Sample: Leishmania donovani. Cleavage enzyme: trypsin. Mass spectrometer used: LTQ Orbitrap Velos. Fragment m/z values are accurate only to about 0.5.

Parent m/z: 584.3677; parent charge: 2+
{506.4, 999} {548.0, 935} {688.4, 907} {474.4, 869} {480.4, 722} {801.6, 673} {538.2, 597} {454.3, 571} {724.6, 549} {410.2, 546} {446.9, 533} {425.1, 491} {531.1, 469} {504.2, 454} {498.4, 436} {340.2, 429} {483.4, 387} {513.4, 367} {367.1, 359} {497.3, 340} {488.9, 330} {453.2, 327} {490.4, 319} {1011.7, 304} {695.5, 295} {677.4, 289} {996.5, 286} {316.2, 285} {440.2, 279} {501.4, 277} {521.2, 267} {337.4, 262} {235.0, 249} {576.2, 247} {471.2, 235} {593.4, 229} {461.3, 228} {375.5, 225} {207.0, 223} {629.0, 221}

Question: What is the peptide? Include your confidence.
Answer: GVPLLLTWLR
Estimated confidence: 99%
Next best: none close

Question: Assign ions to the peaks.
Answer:
| m/z | ion |
|---|---|
| 506.4 | y8 2+ |
| 688.4 | y5 |
| 474.4 | y3 |
| 480.4 | b5 |
| 801.6 | y6 |
| 1011.7 | y8 |
| 576.2 | precursor-NH3 2+ |
| 593.4 | b6 |